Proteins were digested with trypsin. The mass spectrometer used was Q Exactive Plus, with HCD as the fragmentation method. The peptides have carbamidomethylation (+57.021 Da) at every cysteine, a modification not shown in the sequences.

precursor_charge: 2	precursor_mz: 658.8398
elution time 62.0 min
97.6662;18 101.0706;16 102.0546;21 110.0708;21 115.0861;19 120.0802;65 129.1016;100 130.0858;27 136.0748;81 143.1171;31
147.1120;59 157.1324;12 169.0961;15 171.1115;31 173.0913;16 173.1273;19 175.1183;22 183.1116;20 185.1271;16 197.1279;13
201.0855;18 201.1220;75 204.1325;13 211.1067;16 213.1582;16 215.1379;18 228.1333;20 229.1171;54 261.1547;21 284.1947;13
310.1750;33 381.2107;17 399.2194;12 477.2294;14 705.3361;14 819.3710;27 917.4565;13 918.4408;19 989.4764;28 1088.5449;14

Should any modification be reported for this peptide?
No, nothing to report.

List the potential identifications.
EVVAVNDLTDNK [99%]

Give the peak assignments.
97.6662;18[unknown] 101.0706;16[unknown] 102.0546;21[a1] 110.0708;21[unknown] 115.0861;19[unknown] 120.0802;65[unknown] 129.1016;100[y1-H2O] 130.0858;27[y1-NH3] 136.0748;81[unknown] 143.1171;31[internal VA-CO]
147.1120;59[y1] 157.1324;12[unknown] 169.0961;15[unknown] 171.1115;31[internal VA] 173.0913;16[unknown] 173.1273;19[unknown] 175.1183;22[unknown] 183.1116;20[unknown] 185.1271;16[unknown] 197.1279;13[internal LT-H2O]
201.0855;18[unknown] 201.1220;75[a2] 204.1325;13[unknown] 211.1067;16[b2-H2O] 213.1582;16[unknown] 215.1379;18[internal LT] 228.1333;20[unknown] 229.1171;54[b2] 261.1547;21[y2] 284.1947;13[unknown]
310.1750;33[b3-H2O] 381.2107;17[b4-H2O] 399.2194;12[b4] 477.2294;14[y4] 705.3361;14[y6] 819.3710;27[y7] 917.4565;13[unknown] 918.4408;19[y8] 989.4764;28[y9] 1088.5449;14[y10]

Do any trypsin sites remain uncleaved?
Zero missed sites.